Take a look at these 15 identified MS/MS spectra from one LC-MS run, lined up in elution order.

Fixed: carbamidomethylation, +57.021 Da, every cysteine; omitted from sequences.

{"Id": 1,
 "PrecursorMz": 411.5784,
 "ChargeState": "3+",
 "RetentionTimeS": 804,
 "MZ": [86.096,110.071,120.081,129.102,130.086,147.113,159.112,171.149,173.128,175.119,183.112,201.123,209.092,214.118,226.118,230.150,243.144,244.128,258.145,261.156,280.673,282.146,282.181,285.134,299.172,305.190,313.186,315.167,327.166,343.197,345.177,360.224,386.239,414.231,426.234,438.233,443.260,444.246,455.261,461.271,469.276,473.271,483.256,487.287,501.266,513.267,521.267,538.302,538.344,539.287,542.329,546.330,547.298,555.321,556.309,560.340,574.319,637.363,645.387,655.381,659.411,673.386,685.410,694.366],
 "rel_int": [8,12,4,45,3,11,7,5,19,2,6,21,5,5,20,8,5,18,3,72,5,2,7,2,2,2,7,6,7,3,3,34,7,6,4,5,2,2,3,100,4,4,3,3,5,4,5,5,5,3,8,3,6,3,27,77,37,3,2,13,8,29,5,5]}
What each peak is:
129.102: y1-18
130.086: y1-17
147.113: y1
173.128: int VT-28
183.112: int VT-18
201.123: int VT
214.118: int VN
230.150: b2
243.144: y2-18
244.128: y2-17
258.145: int GVT
261.156: y2
280.673: y5^2
315.167: int TVN
343.197: y3-17
345.177: int GVTS
360.224: y3
386.239: b4
414.231: int VTVN
443.260: y4-18
444.246: y4-17
461.271: y4
469.276: b5-18
487.287: b5
542.329: y5-18
556.309: b6-18
560.340: y5
574.319: b6
655.381: b7-18
659.411: y6
673.386: b7
Best match: TKGVTSVVTVNK (0.99)

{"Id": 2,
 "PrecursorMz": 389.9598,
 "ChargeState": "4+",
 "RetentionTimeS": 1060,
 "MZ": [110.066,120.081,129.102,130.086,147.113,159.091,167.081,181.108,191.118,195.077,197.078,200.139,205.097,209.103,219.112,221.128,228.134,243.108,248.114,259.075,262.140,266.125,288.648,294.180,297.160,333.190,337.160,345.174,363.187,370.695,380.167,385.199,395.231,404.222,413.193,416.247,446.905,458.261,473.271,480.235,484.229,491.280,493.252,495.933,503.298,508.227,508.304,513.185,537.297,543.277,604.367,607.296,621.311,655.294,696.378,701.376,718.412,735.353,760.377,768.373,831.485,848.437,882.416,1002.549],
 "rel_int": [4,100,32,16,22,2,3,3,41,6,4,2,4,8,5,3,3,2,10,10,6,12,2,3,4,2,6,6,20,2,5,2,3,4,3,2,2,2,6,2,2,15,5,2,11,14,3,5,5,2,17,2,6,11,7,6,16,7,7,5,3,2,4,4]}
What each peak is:
120.081: imm. F
129.102: y1-18
130.086: y1-17
147.113: y1
181.108: int AH-28
191.118: a2
200.139: int NL-28
205.097: int FG
209.103: int AH
219.112: b2
228.134: int NL
243.108: int AGN
262.140: y2
266.125: int GAH
337.160: int GAHA
345.174: y3-18
363.187: y3
380.167: int HAGN
404.222: y11^3
413.193: int FGAH
416.247: y7^2
446.905: y13^3
458.261: int LKTD
473.271: y8^2
484.229: b5
491.280: y4
495.933: y14^3
537.297: y10^2
604.367: y5
701.376: y6-17
718.412: y6
831.485: y7
1002.549: y9
Best match: AFGAHAGNLNLKTDK (0.99)

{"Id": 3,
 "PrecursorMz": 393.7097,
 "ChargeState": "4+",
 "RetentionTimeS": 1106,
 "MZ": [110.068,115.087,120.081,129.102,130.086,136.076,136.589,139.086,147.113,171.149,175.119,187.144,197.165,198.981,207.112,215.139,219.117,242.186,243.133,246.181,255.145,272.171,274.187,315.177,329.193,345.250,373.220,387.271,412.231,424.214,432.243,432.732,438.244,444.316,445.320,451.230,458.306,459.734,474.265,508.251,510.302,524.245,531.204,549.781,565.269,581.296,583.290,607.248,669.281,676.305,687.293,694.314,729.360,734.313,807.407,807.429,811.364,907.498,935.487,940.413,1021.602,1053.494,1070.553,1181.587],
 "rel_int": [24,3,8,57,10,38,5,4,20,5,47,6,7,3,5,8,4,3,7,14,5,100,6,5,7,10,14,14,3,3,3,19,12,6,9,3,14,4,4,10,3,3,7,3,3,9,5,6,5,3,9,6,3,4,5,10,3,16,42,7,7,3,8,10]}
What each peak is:
136.076: imm. Y
136.589: y2^2
175.119: y1
215.139: int IE-28
242.186: b2
243.133: int IE
255.145: y2-17
272.171: y2
373.220: y3
424.214: b8-17^2
432.732: b8^2
459.734: b9-17^2
474.265: y4
549.781: b10^2
807.429: b7
907.498: a9
935.487: b9
1181.587: b11-18
Best match: KIELGEHGAYTTPR (0.99)

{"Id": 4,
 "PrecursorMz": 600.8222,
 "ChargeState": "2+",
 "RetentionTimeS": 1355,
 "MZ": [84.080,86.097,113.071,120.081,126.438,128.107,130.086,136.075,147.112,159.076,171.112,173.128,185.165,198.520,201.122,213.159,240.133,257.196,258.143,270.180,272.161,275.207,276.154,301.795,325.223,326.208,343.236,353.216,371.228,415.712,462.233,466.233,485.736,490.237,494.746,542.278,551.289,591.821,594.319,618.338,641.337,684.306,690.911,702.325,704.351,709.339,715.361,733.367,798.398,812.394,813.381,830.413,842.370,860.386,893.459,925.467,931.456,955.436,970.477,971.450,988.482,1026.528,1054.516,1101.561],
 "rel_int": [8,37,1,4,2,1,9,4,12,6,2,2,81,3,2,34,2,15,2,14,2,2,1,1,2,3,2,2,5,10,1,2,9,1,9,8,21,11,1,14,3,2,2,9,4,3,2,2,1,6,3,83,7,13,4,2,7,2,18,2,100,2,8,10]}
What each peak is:
84.080: imm. K-17
86.097: imm. L/I
130.086: y1-17
147.112: y1
159.076: int GT
171.112: int LG
185.165: a2
213.159: b2
258.143: y2-18
270.180: b3
272.161: int LGT
276.154: y2
343.236: a4
353.216: b4-18
371.228: b4
415.712: y6^2
462.233: y3
466.233: y7^2
485.736: y8-18^2
494.746: y8^2
542.278: y9-18^2
551.289: y9^2
591.821: parent-18^2
618.338: y4
684.306: int PDRWE
715.361: y5-18
733.367: y5
812.394: y6-18
813.381: y6-17
830.413: y6
931.456: y7
970.477: y8-18
971.450: y8-17
988.482: y8
1026.528: a9
1054.516: b9
1101.561: y9
Best match: VLGTPDRWEK (0.99)

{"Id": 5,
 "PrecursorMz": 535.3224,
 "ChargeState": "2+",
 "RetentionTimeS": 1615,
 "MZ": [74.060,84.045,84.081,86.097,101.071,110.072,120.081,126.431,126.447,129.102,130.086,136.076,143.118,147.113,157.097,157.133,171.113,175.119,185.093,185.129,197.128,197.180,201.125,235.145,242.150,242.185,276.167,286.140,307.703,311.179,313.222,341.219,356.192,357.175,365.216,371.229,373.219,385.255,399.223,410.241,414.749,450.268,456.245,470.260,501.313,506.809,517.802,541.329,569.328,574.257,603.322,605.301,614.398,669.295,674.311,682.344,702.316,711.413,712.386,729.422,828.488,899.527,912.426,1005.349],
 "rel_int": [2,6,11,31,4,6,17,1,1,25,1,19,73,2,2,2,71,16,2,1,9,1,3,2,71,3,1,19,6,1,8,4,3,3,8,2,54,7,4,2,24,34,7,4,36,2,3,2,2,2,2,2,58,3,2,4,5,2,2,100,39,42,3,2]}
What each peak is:
74.060: imm. T
84.081: imm. K-17
86.097: imm. L/I
143.118: a2
157.133: int LA-28
171.113: b2
175.119: y1
185.129: int LA
242.150: b3
242.185: int LK
276.167: y2
286.140: int AVD
307.703: y5^2
313.222: a4
341.219: b4
356.192: y3-17
365.216: y6^2
373.219: y3
399.223: int LAVD
414.749: y7^2
450.268: y8^2
456.245: b5
501.313: y4
506.809: y9^2
569.328: b6
614.398: y5
711.413: y6-18
729.422: y6
828.488: y7
899.527: y8
Best match: GLAVDLKPTR (0.99)
Probably co-isolated: SDRTNQFVYNTECHPLR, charge 4, m/z 535.00; its peaks: y3 385.255, b5 574.257, y5 682.344, b6 702.316

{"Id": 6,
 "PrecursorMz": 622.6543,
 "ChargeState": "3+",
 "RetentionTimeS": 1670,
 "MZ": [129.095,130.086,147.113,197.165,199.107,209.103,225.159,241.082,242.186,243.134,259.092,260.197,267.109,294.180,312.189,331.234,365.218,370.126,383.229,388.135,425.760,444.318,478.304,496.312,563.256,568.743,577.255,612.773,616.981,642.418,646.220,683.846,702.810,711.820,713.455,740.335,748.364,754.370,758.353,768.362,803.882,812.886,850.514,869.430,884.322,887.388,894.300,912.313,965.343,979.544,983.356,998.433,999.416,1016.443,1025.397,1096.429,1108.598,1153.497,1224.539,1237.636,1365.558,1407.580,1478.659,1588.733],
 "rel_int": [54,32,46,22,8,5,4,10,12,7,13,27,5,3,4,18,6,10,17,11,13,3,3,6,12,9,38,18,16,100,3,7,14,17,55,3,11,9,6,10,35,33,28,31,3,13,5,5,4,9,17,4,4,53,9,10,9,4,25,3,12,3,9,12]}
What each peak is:
130.086: y1-17
147.113: y1
199.107: int PT
209.103: int HA
225.159: b2-17
241.082: int EE-18
242.186: b2
243.134: int IE
259.092: int EE
260.197: y2
267.109: int EH
294.180: int PTI-18
312.189: int PTI
331.234: y3
370.126: int EEE-18
383.229: int APTI
388.135: int EEE
425.760: y8^2
444.318: y4
496.312: int PTIAL
568.743: b9-17^2
577.255: b9^2
612.773: b10^2
616.981: parent-17^3
642.418: y6
683.846: y12^2
702.810: b12-18^2
711.820: b12^2
713.455: y7
748.364: y13^2
758.353: b6
768.362: b13^2
803.882: b14^2
812.886: y14^2
850.514: y8
869.430: y15^2
887.388: b7
998.433: b8-18
999.416: b8-17
1016.443: b8
1108.598: y10
1153.497: b9
1224.539: b10
1237.636: y11
1588.733: b14-18
Best match: KIEEEEEEHAPTIALK (0.99)

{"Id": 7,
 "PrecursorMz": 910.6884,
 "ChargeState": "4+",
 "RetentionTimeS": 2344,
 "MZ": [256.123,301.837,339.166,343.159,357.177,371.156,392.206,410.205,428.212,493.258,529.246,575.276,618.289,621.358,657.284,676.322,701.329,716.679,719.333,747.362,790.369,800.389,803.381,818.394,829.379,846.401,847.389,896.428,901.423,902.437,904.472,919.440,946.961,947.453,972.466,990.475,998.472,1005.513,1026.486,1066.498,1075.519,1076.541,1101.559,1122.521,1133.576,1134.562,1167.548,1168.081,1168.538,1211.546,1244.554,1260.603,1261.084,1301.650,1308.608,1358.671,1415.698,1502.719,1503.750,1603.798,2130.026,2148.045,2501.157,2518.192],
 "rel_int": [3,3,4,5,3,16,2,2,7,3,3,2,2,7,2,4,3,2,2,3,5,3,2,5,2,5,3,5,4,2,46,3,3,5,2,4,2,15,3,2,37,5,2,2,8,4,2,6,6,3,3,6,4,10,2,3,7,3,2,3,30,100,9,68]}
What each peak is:
357.177: b4-18
371.156: int PSGE
392.206: y4
428.212: b5-18
493.258: y5
575.276: b6-18
621.358: y6
676.322: b7-18
716.679: y24^3
747.362: b8-18
818.394: b9-18
896.428: y20^2
904.472: y9
919.440: b10-18
946.961: y21^2
990.475: b11-18
1005.513: y10
1076.541: y11
1122.521: b12
1133.576: y12
1167.548: y26^2
1301.650: y14
1358.671: y15
1415.698: y16
1502.719: y17
1603.798: y18
2130.026: y24-18
2148.045: y24
2501.157: y28-17
2518.192: y28
Best match: TVSSAFTAATANPSGEPGTTTSTSGGPAGATPADKTGTSK (0.90)

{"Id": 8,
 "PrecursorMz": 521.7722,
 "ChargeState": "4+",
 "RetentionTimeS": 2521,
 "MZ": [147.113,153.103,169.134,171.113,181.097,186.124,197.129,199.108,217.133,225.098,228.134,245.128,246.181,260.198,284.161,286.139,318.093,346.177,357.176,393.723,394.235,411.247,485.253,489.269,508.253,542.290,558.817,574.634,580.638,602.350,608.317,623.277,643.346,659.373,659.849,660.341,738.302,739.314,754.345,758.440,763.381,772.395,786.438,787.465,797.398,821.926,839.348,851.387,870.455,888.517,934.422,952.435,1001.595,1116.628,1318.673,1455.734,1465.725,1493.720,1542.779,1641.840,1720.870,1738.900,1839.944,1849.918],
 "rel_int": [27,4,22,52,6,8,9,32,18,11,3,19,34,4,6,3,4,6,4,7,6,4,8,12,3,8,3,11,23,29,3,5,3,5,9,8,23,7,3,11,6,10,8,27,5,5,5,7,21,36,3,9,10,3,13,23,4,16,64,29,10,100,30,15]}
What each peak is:
147.113: y1
169.134: int PV-28
171.113: int PT-28
181.097: int PT-18
186.124: int GK
197.129: int PV
199.108: int PT
217.133: a2
225.098: int SH
228.134: int LN
245.128: b2
246.181: y2
284.161: int PVS
318.093: int SDD
346.177: b3
357.176: int LNE
394.235: y7^2
489.269: y4
508.253: int PVSHS
542.290: b5
558.817: y10^2
602.350: y5
623.277: int PVSHSD
659.849: y12^2
763.381: y14-17^2
787.465: y7
888.517: y8
1001.595: y9
1116.628: y10
1318.673: y12
1455.734: y13
1542.779: y14
1641.840: y15
1720.870: y16-18
1738.900: y16
1839.944: y17
Best match: FPTPVSHSDDLTGKLNEVK (0.99)

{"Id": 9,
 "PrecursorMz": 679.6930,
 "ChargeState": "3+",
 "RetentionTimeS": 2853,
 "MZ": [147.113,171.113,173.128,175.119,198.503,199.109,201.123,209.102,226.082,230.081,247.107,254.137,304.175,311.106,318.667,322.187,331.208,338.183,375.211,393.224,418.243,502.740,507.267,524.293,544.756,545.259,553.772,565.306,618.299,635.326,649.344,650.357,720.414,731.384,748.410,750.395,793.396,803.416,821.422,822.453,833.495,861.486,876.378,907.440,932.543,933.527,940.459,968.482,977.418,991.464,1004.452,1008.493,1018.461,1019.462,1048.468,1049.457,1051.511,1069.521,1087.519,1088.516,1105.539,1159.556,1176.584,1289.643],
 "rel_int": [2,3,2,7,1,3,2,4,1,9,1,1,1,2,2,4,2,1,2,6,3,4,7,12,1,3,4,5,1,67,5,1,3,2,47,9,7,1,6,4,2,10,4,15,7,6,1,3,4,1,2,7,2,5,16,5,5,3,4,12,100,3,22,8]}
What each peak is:
171.113: int PT-28
175.119: y1
199.109: int PT
209.102: b2
254.137: b5^2
304.175: b3-18
322.187: b3
331.208: y3
375.211: b4-18
393.224: b4
418.243: y4
507.267: b5
544.756: y10-17^2
565.306: y5
618.299: b6-17
635.326: b6
720.414: a7
731.384: b7-17
748.410: b7
793.396: y7
833.495: a8
861.486: b8
907.440: y8
991.464: y9-17
1008.493: y9
1087.519: y10-18
1088.516: y10-17
1105.539: y10
1159.556: y11-17
1176.584: y11
Best match: HALANQLLAPTNNNFSGVR (0.99)

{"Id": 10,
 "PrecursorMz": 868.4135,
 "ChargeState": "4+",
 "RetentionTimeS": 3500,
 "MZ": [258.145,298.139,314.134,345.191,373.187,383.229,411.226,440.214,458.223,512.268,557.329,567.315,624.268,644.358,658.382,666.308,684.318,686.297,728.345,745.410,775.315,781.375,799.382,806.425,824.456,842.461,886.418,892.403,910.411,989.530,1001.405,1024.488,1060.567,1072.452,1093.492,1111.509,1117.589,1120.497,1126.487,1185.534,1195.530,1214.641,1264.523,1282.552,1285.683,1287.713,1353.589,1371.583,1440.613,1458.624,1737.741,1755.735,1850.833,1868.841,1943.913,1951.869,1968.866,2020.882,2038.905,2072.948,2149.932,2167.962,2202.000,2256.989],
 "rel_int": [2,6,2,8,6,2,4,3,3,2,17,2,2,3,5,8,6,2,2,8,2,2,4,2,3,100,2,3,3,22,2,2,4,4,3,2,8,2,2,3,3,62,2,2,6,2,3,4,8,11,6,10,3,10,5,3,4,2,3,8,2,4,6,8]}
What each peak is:
258.145: y2-18
298.139: int APE
314.134: int PES
373.187: int PGAF
383.229: int TPAI
411.226: int PEAI
440.214: b4-18
458.223: b4
512.268: int PEAIT
557.329: y5
567.315: int PSTPAI
658.382: y6
666.308: b6-18
684.318: b6
686.297: b13^2
745.410: y7
781.375: b7
824.456: y8-18
842.461: y8
892.403: b8-18
910.411: b8
989.530: y9
1060.567: y10
1093.492: b21^2
1117.589: y11
1120.497: b22-17^2
1126.487: b10
1214.641: y12
1282.552: b12-18
1285.683: y13
1353.589: b13-18
1371.583: b13
1440.613: b14-18
1458.624: b14
1737.741: b17-18
1755.735: b17
1850.833: b18-18
1868.841: b18
1951.869: b19-18
2038.905: b20-18
2167.962: b21-18
2256.989: b22
Best match: EEKAPEPESESSASPEAITSEAPGAFPSTPAIEK (0.99)

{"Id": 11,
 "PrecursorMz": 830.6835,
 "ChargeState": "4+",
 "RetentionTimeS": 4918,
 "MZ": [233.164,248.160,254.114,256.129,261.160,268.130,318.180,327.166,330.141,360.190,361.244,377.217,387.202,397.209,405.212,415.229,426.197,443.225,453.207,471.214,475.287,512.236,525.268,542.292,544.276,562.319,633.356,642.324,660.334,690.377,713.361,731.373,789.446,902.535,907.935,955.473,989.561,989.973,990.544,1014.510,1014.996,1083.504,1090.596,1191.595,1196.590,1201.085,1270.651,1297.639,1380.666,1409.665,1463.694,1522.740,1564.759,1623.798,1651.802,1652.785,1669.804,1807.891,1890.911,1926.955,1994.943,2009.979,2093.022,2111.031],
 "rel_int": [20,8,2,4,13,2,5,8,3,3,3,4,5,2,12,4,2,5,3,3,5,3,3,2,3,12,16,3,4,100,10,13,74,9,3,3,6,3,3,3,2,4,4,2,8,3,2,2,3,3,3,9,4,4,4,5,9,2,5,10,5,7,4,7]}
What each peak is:
233.164: a2
248.160: y2
256.129: int PSA
261.160: b2
318.180: b3
327.166: int PSAA
330.141: int GASN
361.244: y3
377.217: a4
387.202: b4-18
397.209: int PLAD
405.212: b4
475.287: y4
512.236: int PLADD
562.319: y5
633.356: y6
642.324: b7-18
660.334: b7
690.377: y7
713.361: b8-18
731.373: b8
789.446: y8
902.535: y9
989.561: y10
1014.510: b20^2
1926.955: b19
2009.979: b20-18
2111.031: b21-18
Best match: FLGSPSAAPLADDASLHYITTTTSIVGASNITK (0.99)

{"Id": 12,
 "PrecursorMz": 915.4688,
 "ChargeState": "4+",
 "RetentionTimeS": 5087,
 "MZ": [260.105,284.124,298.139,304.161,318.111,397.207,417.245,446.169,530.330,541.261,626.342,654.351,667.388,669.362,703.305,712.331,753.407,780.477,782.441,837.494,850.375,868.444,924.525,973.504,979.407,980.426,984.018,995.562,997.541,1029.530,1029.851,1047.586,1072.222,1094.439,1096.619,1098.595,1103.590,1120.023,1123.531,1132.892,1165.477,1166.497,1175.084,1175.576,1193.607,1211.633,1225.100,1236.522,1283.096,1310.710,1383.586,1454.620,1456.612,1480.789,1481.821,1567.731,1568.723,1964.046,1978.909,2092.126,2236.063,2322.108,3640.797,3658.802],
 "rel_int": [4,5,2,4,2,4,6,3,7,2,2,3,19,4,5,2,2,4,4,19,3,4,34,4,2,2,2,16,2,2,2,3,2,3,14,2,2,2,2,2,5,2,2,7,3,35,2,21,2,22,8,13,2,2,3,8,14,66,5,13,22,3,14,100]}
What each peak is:
260.105: int MQ
284.124: int PGE
304.161: y2
318.111: b3
397.207: int PGEI
417.245: y3
446.169: b4
530.330: y4
541.261: int PGEISG
667.388: y5
703.305: b6
780.477: y6
837.494: y7
850.375: b7
924.525: y8
973.504: y19-18^2
979.407: b8
995.562: y9
1094.439: b9
1096.619: y10
1165.477: b10
1175.084: b22^2
1193.607: y11-18
1211.633: y11
1236.522: b11
1310.710: y12
1383.586: b12
1454.620: b13
1480.789: y14
1567.731: b14
1568.723: b14 iso1
1964.046: y19
1978.909: b18
2092.126: y20
2236.063: b21
Best match: GEMQKEFEDAAFALKPGEISGIVDTASGLHLIER (0.99)

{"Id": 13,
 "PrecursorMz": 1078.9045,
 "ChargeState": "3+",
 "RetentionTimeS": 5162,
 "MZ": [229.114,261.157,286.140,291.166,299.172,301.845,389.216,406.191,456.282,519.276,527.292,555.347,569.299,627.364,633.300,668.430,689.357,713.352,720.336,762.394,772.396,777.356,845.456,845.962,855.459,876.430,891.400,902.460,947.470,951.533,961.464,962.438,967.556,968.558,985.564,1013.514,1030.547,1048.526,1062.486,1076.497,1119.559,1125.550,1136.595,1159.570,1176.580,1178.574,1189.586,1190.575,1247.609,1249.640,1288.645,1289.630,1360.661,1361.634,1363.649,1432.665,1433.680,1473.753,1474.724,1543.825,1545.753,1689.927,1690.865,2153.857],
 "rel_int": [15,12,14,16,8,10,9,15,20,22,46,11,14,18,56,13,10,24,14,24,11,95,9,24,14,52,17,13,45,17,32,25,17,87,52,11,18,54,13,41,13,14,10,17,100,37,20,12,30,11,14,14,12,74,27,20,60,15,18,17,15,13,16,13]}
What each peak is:
286.140: int IDG
291.166: y3
299.172: int GQI
406.191: y4
456.282: b4
519.276: y5
555.347: b5
668.430: b6
762.394: y8
845.456: b15^2
876.430: y9
947.470: y10
1048.526: y11
1119.559: y12
1159.570: y13-17
1176.580: y13
1247.609: y14
1361.634: y15
1545.753: y17
1689.927: b15
Best match: LVKDVIKDFGQIDAFIANAGATANSGVIDGSK (0.90)
Probably co-isolated: QKQFINLIPSENFTSQAVLDALGSPM[Oxidation]QNK, charge 3, m/z 1078.89; its peaks: y5 633.300, y6 720.336, y7 777.356, y10 1076.497, y11 1189.586, y12 1288.645

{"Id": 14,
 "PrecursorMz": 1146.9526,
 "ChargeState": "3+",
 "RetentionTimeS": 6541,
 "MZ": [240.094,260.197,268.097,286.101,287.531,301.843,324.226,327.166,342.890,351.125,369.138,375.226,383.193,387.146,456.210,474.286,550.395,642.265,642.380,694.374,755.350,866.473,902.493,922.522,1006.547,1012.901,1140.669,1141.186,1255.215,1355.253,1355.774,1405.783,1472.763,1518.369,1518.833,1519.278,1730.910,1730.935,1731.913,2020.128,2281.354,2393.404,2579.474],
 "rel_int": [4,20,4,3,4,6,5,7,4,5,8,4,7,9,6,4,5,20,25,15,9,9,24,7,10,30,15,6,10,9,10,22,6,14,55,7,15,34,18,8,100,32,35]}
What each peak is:
260.197: y2
286.101: b3-18
324.226: int IPL
327.166: int TPQ
375.226: y3
383.193: int PAVD
387.146: b4-18
456.210: int PQTE
474.286: y4
550.395: int PLLLI
642.380: y6
902.493: y8
922.522: y16^2
1140.669: y20^2
1730.935: y15
2393.404: y21
2579.474: y23
Best match: ESSTPQTEADIPLLLIPLREGYLPYPAVDIK (0.90)

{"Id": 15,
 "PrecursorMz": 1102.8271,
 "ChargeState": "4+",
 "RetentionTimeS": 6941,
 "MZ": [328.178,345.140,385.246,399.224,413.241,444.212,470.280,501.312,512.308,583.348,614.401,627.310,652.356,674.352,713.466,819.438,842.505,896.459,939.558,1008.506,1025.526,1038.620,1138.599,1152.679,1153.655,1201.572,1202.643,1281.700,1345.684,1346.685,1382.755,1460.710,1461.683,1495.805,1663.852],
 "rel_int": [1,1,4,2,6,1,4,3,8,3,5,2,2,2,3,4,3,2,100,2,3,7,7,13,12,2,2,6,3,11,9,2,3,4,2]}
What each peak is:
345.140: int TEN
385.246: a4
399.224: int ADLV
413.241: b4
470.280: y8^2
501.312: y4
512.308: b5
583.348: b6
614.401: y5
674.352: int PYQTAL
713.466: y6
842.505: y7
939.558: y8
1008.506: b10-17
1025.526: b10
1038.620: y9
1138.599: b11
1152.679: y10
1281.700: y11
1382.755: y12
Best match: LADLVAQNAEILATIECLDNGKPYQTALTENVPEVINVLR (0.90)

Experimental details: The sample analysed here came from Sordaria macrospora. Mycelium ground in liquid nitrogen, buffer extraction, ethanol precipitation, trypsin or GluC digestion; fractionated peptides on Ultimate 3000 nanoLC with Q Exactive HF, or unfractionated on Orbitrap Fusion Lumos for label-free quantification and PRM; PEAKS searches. Experimental condition: strain: R19027 (wild type); genotype: wild type; genome: PRJNA391581; material: mycelium; time: 7 days; medium: BMM liquid medium; method: trypsin digestion, pH 8. The protease used was trypsin.